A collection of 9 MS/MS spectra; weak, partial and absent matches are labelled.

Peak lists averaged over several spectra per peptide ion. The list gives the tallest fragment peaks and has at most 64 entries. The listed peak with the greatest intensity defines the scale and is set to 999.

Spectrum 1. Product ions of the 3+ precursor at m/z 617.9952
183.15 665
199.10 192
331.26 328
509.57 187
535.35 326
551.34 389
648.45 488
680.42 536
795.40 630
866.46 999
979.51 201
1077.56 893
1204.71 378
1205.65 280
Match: GGVLAHLKPIADENDFR, 0.90
Theoretical neutral mass: 1850.9639 Da
Matched peaks: 509.57 is y13^3+, 535.35 is b6, 551.34 is y4, 648.45 is b7, 680.42 is y5, 795.40 is y6, 866.46 is y7, 979.51 is y8, 1204.71 is y10, 1205.65 is y10 M+1

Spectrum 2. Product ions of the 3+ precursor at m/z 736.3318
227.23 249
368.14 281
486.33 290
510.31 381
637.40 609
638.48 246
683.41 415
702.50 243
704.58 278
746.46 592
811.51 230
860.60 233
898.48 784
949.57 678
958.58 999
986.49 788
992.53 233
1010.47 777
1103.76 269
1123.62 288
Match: GIM(+15.99)GYVEEDLVSTDFTGDSR, 0.60
Matched peaks: 510.31 is a5, 637.40 is b6, 638.48 is b6 M+1, 898.48 is y8, 992.53 is b9-H2O, 1010.47 is b9, 1123.62 is b10

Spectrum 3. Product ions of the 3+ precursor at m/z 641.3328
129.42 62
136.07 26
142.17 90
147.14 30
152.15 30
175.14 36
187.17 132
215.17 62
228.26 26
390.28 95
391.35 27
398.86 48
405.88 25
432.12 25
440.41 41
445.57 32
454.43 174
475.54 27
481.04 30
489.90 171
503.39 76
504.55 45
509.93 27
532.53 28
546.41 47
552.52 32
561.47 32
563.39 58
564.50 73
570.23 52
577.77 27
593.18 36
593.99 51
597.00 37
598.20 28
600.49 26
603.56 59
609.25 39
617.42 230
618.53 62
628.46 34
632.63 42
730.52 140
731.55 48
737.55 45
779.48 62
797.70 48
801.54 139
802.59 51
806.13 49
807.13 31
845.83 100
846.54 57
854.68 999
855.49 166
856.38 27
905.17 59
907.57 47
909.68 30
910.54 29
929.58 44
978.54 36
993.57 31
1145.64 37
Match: ITPHRGDSEQALNLNTR, 0.99
Theoretical neutral mass: 1920.9766 Da
Matched peaks: 175.14 is y1, 187.17 is a2, 215.17 is b2, 390.28 is y3, 391.35 is y3 M+1, 503.39 is y4, 561.47 is b10^2+, 597.00 is b11^2+, 617.42 is y5, 618.53 is y5 M+1, 730.52 is y6, 731.55 is y6 M+1, 737.55 is y13^2+, 801.54 is y7, 802.59 is y7 M+1, 806.13 is y14^2+, 845.83 is y15-H2O^2+ or y15-NH3^2+, 846.54 is b8-H2O, 854.68 is y15^2+, 905.17 is y16^2+, 929.58 is y8, 993.57 is b9, 1145.64 is y10

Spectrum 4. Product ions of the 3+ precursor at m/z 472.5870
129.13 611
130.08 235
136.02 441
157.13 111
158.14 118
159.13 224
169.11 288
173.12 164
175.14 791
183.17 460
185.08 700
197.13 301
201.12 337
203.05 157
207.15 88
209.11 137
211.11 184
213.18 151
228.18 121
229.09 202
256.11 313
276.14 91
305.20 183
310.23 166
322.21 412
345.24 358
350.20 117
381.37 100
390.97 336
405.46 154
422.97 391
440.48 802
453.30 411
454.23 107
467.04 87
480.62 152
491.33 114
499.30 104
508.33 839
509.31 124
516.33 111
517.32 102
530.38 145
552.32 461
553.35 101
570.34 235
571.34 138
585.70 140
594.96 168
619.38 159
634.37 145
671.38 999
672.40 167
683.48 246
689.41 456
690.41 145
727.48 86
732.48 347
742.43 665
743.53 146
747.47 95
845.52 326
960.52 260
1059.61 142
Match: KVEVDGVHVMFR, 0.99
Theoretical neutral mass: 1414.7391 Da
Matched peaks: 157.13 is y1-H2O, 158.14 is y1-NH3, 175.14 is y1, 228.18 is b2, 305.20 is y2-NH3, 322.21 is y2, 345.24 is y5^2+, 453.30 is y3, 454.23 is y3 M+1, 530.38 is y9^2+, 552.32 is y4, 594.96 is y10^2+, 671.38 is y5-H2O, 689.41 is y5, 690.41 is y5 M+1, 727.48 is b7, 845.52 is y7, 960.52 is y8, 1059.61 is y9

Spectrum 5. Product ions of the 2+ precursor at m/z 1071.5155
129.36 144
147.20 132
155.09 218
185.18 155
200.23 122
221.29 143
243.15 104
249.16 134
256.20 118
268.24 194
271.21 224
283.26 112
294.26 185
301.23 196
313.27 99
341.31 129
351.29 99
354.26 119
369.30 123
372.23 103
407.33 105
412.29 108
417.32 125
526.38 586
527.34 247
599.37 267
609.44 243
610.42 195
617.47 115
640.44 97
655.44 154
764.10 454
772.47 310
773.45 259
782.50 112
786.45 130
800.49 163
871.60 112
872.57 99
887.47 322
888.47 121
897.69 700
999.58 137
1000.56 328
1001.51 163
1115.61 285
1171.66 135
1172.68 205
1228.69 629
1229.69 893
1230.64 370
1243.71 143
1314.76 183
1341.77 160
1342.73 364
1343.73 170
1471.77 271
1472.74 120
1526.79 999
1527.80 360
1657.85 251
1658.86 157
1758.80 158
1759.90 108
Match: IAAGATGEEIGGDQ(+0.98)VYSDIFK, 0.99
Theoretical neutral mass: 2141.0164 Da
Matched peaks: 147.20 is y1, 185.18 is b2, 256.20 is b3, 294.26 is y2, 313.27 is b4, 407.33 is y3, 609.44 is y5, 772.47 is y6, 782.50 is b9-H2O, 800.49 is b9, 871.60 is y7, 999.58 is a12, 1000.56 is y8, 1001.51 is y8 M+1, 1115.61 is y9, 1172.68 is y10, 1229.69 is y11, 1230.64 is y11 M+1, 1243.71 is a14, 1342.73 is y12, 1343.73 is y12 M+1, 1471.77 is y13, 1472.74 is y13 M+1, 1657.85 is y15, 1658.86 is y15 M+1, 1758.80 is y16, 1759.90 is y16 M+1

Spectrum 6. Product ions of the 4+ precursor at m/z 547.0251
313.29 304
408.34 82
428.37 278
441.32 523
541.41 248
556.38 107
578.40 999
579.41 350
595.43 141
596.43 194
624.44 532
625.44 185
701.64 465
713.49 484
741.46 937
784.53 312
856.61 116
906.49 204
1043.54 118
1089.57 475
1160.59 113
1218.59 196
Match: IEAGVATAAALGAGGYAYHEHR, 0.90
Theoretical neutral mass: 2184.0712 Da
Matched peaks: 428.37 is b10^2+, 441.32 is y3, 541.41 is b6, 578.40 is y4, 579.41 is y4 M+1, 624.44 is b7-H2O, 625.44 is b7-H2O M+1, 701.64 is y13^2+, 713.49 is b8, 741.46 is y5, 784.53 is b9, 1089.57 is y9, 1160.59 is y10

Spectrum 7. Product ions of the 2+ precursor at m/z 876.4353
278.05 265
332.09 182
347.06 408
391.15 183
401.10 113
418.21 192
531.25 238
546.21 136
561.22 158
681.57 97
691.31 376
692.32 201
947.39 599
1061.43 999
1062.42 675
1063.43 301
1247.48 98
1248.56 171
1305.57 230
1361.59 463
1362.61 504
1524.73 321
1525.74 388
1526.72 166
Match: IIYGGSVN(+0.98)AANC(+57.02)AELAK, 0.70 or IIYGGSVNAAN(+0.98)C(+57.02)AELAK, 0.30
Matched peaks, assuming the first: 531.25 is y5, 691.31 is y6, 692.32 is y6 M+1, 947.39 is y9, 1061.43 is b11, 1062.42 is y10, 1063.43 is y10 M+1, 1248.56 is y12, 1305.57 is y13, 1362.61 is y14, 1525.74 is y15, 1526.72 is y15 M+1

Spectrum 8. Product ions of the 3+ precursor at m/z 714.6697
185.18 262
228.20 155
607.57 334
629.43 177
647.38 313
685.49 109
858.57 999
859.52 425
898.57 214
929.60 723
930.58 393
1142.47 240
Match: HDVSATTEGDEAAVINVEER, 0.60
Matched peaks: 607.57 is b12^2+, 629.43 is y5-NH3, 858.57 is y7, 859.52 is y7 M+1, 898.57 is b9, 929.60 is y8, 930.58 is y8 M+1, 1142.47 is b11

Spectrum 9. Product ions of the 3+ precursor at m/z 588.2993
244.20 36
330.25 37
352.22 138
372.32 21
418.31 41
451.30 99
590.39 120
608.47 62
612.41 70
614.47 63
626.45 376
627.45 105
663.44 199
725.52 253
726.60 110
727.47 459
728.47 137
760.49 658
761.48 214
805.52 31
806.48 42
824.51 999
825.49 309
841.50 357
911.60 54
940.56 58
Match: IHLFDVDVPGNM(+15.99)VYK, 0.90
Theoretical neutral mass: 1761.8760 Da
Matched peaks: 608.47 is b5-H2O, 626.45 is b5, 627.45 is b5 M+1, 725.52 is b6, 726.60 is b6 M+1, 727.47 is y6, 728.47 is y6 M+1, 824.51 is y7

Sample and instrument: Organism of origin: Zea mays. Fragmentation was done with HCD. Low-resolution MS/MS; allow 0.5 m/z on fragment masses.